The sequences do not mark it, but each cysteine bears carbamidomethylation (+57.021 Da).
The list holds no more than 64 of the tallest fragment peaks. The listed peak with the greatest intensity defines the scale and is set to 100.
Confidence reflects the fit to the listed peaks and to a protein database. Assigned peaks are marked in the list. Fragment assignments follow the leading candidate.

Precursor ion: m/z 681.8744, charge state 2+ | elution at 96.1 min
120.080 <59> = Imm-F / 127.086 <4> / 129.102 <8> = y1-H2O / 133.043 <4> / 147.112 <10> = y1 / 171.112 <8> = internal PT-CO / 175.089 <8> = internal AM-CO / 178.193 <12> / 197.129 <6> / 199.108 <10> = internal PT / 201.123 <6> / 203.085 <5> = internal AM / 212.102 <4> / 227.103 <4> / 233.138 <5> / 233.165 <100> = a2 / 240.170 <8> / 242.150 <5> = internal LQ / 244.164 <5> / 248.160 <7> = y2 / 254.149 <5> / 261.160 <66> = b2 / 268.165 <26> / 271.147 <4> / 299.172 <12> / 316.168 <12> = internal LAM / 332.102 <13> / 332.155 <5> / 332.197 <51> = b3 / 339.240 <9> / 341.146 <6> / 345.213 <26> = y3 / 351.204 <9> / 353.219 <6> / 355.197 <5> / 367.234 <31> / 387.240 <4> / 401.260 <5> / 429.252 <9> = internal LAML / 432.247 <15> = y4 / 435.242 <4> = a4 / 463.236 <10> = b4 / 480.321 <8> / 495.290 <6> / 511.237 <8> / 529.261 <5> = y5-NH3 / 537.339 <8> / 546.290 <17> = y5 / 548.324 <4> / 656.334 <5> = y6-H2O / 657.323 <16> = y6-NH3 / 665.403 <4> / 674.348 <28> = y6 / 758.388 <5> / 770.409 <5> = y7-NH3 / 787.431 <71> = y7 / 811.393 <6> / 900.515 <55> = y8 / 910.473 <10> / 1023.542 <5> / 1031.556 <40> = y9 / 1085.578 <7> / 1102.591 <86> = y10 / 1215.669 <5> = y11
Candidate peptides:
1. FLAMLLQNSPTK | 0.99
Formula: C62H103N15O17S
Calculated monoisotopic mass: 1361.7377 Da
Precursor error: -2.5 ppm
Matched intensity: 73%
Bonds covered: 11 of 11
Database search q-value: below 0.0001
Protein: Ectonucleoside triphosphate diphosphohydrolase 3 (ENTPD3, O75355)
Organism: Homo sapiens
Neutral mass: 1361.734 Da

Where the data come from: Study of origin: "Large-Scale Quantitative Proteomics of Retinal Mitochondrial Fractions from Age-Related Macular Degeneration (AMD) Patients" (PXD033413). Species: Homo sapiens. The sample: material: retinal pigment epithelium, organelle-enriched fraction; clinical group: early AMD (Minnesota Grading System stage 2). Digestion protease: trypsin. Recorded on Orbitrap Fusion Lumos.